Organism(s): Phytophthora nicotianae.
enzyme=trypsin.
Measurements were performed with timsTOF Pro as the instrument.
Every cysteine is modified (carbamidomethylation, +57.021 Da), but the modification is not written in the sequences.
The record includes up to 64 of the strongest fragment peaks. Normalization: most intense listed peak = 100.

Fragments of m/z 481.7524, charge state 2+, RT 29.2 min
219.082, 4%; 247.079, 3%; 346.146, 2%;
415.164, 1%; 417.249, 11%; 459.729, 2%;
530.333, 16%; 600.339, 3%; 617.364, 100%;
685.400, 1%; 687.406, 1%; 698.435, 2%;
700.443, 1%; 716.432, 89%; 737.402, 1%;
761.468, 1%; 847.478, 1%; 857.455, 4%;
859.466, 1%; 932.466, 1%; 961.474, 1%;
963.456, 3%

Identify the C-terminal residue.
Arginine [R].

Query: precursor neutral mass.
961.490 Da, from (m/z − 1.00728) × 2.

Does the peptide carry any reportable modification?
No, there is none to report.

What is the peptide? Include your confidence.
{"DMVSLIER": "almost certain"}

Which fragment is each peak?
617.364	y(5)
716.432	y(6)
530.333	y(4)
417.249	y(3)
219.082	a(2)
600.339	y(5)-NH3
247.079	b(2)
346.146	b(3)
415.164	b(4)-H2O
847.478	y(7)